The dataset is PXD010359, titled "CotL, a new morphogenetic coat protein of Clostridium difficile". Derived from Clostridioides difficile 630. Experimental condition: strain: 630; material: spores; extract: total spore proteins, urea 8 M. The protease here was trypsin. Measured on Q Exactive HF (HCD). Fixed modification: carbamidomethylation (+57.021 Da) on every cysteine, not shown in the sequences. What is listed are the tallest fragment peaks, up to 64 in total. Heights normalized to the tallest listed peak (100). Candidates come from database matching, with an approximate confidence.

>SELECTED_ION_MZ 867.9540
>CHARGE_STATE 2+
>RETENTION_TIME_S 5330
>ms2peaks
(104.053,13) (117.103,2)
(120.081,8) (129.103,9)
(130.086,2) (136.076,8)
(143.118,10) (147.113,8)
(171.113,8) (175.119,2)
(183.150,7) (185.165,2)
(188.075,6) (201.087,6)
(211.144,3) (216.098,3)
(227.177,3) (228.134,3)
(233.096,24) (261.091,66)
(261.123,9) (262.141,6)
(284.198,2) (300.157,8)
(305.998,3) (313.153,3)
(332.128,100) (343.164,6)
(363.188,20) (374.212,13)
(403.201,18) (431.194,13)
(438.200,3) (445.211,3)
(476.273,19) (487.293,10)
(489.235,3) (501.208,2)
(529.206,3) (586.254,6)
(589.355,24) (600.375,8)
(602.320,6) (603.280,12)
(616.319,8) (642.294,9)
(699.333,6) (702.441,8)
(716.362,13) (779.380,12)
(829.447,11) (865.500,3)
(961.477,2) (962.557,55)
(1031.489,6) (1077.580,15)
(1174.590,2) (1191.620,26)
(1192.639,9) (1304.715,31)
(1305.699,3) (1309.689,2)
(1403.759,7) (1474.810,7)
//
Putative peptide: MEAVLNDPYILITDK
Conf.: almost certain
Chemical formula: C78H127N17O25S; Calculated monoisotopic mass: 1733.8910 Da; Precursor error: +1.4 ppm; Explained intensity: 77%; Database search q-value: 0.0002; Protein's organism: Clostridioides difficile
Ion assignments:
m/z 104.05: immonium M
m/z 129.10: y1-18
m/z 130.09: y1-17
m/z 136.08: immonium Y
m/z 143.12: internal AV-28
m/z 147.11: y1
m/z 171.11: internal AV
m/z 201.09: internal EA
m/z 227.18: internal IL
m/z 228.13: internal LN
m/z 233.10: a2
m/z 261.09: b2
m/z 261.12: internal PY
m/z 262.14: y2
m/z 284.20: internal AVL
m/z 300.16: internal EAV
m/z 332.13: b3
m/z 343.16: internal LND
m/z 363.19: y3
m/z 403.20: a4
m/z 431.19: b4
m/z 476.27: y4
m/z 487.29: internal PYIL
m/z 489.24: internal DPYI
m/z 589.36: y5
m/z 600.38: internal PYILI
m/z 702.44: y6
m/z 865.50: y7
m/z 962.56: y8
m/z 1077.58: y9
m/z 1174.59: y10-17
m/z 1191.62: y10
m/z 1304.72: y11
m/z 1403.76: y12
m/z 1474.81: y13